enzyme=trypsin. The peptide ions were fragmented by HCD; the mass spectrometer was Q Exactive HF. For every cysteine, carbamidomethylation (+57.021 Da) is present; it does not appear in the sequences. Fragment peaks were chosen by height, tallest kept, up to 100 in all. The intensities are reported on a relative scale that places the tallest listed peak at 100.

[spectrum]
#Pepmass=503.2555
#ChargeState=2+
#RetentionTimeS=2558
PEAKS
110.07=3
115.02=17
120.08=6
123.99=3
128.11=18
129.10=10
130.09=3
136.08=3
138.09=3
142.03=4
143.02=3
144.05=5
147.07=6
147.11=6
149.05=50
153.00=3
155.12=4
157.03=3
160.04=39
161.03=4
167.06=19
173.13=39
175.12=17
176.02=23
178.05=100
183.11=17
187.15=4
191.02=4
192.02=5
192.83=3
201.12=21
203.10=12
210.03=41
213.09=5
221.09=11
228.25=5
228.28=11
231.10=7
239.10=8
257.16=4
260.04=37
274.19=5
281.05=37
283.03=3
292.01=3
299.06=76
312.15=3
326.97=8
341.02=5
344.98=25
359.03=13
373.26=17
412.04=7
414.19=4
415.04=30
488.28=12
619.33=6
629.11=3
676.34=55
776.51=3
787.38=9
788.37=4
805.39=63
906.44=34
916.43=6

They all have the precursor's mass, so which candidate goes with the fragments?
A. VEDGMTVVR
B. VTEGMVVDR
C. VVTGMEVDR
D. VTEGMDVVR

D; VTEGMDVVR. Matched fragment ions of the b and y series: 4 for A, 7 for B, 2 for C and 9 for D.

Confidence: almost certain
Peak assignments:
173.13 a2
175.12 y1
183.11 b2-H2O
201.12 b2
257.16 y2-NH3
274.19 y2
312.15 b3-H2O
373.26 y3
488.28 y4
619.33 y5
676.34 y6
787.38 y7-H2O
805.39 y7
906.44 y8